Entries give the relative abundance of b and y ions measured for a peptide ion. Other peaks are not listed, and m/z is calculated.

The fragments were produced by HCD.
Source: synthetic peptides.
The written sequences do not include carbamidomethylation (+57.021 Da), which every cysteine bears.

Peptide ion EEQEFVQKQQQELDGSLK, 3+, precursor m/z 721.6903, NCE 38
147.113	56	y1+
259.092	15	b2+
260.197	36	y2+
347.229	15	y3+
404.250	100	y4+
516.194	4	b4+
519.277	59	y5+
632.361	45	y6+
637.341	28	y11++
701.370	5	y12++
750.904	11	y13++
761.404	54	y7+
824.439	5	y14++
889.463	28	y8+
1017.511	36	y17++
1017.521	36	y9+
1145.580	33	y10+
1273.675	22	y11+

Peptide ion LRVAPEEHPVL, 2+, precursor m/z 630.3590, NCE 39
132.102	5	y1+
231.170	13	y2+
269.179	2	b5++
270.192	9	b2+
328.223	23	y3+
369.261	3	b3+
398.222	1	b7++
440.298	12	b4+
466.751	38	b8++
515.277	9	b9++
564.812	3	b10++
573.817	3	y10++
666.393	35	b6+
795.436	100	b7+
820.420	2	y7+
932.495	34	b8+

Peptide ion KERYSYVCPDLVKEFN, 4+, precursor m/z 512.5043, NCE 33
133.061	54	y1+
258.145	5	b2+
280.129	8	y2+
289.158	1	b4++
318.671	4	y5++
332.674	2	b5++
362.839	1	b8+++
375.213	2	y6++
409.172	4	y3+
414.206	20	b6++
433.533	1	b10+++
463.740	82	b7++
471.227	2	b11+++
481.253	7	y8++
537.267	55	y4+
543.755	100	b8++
577.309	2	b4+
589.963	2	b14+++
592.282	2	b9++
636.335	42	y5+
649.795	52	b10++
692.334	6	y11++
706.337	11	b11++
749.419	14	y6+
755.872	3	b12++
827.405	10	b6+
864.446	3	y7+
884.440	1	b14++
926.473	20	b7+
961.499	2	y8+
1086.504	3	b8+
1298.583	1	b10+

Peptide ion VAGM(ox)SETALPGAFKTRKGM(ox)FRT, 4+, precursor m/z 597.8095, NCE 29
120.066	2	y1+
171.113	11	b2+
228.134	5	b3+
375.170	3	b4+
429.905	1	y10+++
453.584	1	y11+++
456.248	1	y7++
462.202	1	b5+
472.591	1	y12+++
504.942	57	y13+++
506.771	2	y8++
542.636	5	y14+++
566.315	2	y15+++
570.819	2	y9++
591.244	1	b6+
599.998	5	y16+++
643.012	2	y17+++
644.353	4	y10++
672.023	10	y18+++
679.872	3	y11++
692.292	2	b7+
708.382	14	y12++
721.035	2	y19+++
740.042	9	y20+++
756.909	100	y13++
763.329	11	b8+
763.721	6	y21+++
813.451	7	y14++
848.969	8	y15++
876.413	2	b9+
899.493	9	y16++
964.015	2	y17++
1007.531	6	y18++

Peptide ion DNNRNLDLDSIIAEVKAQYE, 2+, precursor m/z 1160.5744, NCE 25
311.124	11	y2+
439.182	4	y3+
500.221	5	b4+
510.219	13	y4+
635.805	7	b11++
638.314	59	y5+
692.347	9	b12++
727.348	14	b6+
727.865	7	b13++
737.383	35	y6+
792.387	24	b14++
841.921	14	b15++
842.375	51	b7+
866.425	14	y7+
905.968	5	b16++
937.463	39	y8+
941.487	81	b17++
955.459	12	b8+
1005.516	100	b18++
1046.039	6	y18++
1050.547	18	y9+
1070.486	58	b9+
1087.048	70	b19++
1103.061	71	y19++
1157.518	5	b10+
1250.663	33	y11+
1270.602	25	b11+
1365.690	4	y12+
1383.686	15	b12+

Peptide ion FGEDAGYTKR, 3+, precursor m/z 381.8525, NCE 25
152.111	1	y2++
175.119	7	y1+
202.634	1	y3++
205.097	11	b2+
284.166	3	y4++
303.214	4	y2+
312.677	8	y5++
334.140	1	b3+
348.195	26	y6++
404.262	14	y3+
405.709	28	y7++
449.167	2	b4+
470.230	16	y8++
498.741	100	y9++
520.204	1	b5+
567.325	7	y4+
577.225	1	b6+
624.346	20	y5+
695.383	9	y6+
810.410	12	y7+

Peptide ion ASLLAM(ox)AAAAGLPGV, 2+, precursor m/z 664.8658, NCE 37
118.086	2	y1+
175.108	4	y2+
272.160	100	y3+
385.245	3	y4+
456.282	3	b5+
513.303	1	y6+
584.340	1	y7+
603.317	3	b6+
674.354	4	b7+
745.391	4	b8+
816.428	3	b9+
944.487	1	y11+

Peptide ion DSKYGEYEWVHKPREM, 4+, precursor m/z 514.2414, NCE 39
150.058	44	y1+
203.066	8	b2+
399.208	42	y6++
448.742	18	y7++
494.225	6	b4+
532.255	100	y4+
541.782	22	y8++
606.303	22	y9++
660.350	42	y5+
680.289	8	b6+
687.835	16	y10++
797.409	64	y6+
862.398	11	y13++
896.477	15	y7+
1082.556	9	y8+

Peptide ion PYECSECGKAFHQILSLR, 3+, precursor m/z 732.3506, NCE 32
175.119	20	y1+
261.123	41	b2+
288.203	6	y2+
375.235	13	y3+
390.166	18	b3+
433.764	5	y7++
488.319	22	y4+
591.731	4	b10++
601.403	23	y5+
635.375	13	y11++
715.390	35	y12++
729.462	45	y6+
733.795	7	b12++
779.912	14	y13++
797.824	5	b13++
823.428	46	y14++
866.521	33	y7+
903.443	69	y15++
967.964	100	y16++
1013.589	30	y8+
1049.496	70	y17++
1084.626	32	y9+
1269.743	6	y11+

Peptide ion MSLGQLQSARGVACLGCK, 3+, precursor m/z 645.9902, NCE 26
147.113	4	y1+
219.080	18	b2+
332.164	2	b3+
364.165	2	y3+
517.244	1	b5+
589.792	13	y11++
630.328	2	b6+
653.821	23	y12++
708.317	5	y6+
710.363	35	y13++
774.393	19	y14++
802.903	100	y15++
859.445	65	y16++
902.961	76	y17++

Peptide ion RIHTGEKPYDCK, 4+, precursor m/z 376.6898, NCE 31
147.113	21	y1+
204.129	38	b3++
254.653	6	b4++
270.192	51	b2+
307.143	100	y2+
341.647	21	y5++
347.685	9	b6++
399.872	8	b10+++
407.251	40	b3+
411.733	10	b7++
422.170	33	y3+
453.215	18	b11+++
498.726	19	y8++
549.250	15	y9++
565.320	7	b5+
585.234	31	y4+
599.304	6	b10++
682.286	59	y5+
694.363	14	b6+
810.381	8	y6+

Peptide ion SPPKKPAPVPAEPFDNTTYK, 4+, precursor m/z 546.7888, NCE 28
147.113	5	y1+
185.092	21	b2+
282.145	2	b3+
310.176	5	y2+
333.871	6	b10+++
357.550	3	b11+++
371.174	1	y6++
400.564	3	b12+++
410.240	1	b4+
411.224	5	y3+
432.915	1	b13+++
444.709	1	y7++
451.777	21	b9++
493.235	83	y8++
500.303	3	b10++
512.271	6	y4+
520.280	1	b15+++
535.821	43	b11++
600.343	100	b12++
626.314	15	y5+
641.801	2	y11++
648.869	9	b13++
722.403	2	b14++
741.341	44	y6+
779.917	1	b15++
888.410	18	y7+
902.546	7	b9+
985.463	20	y8+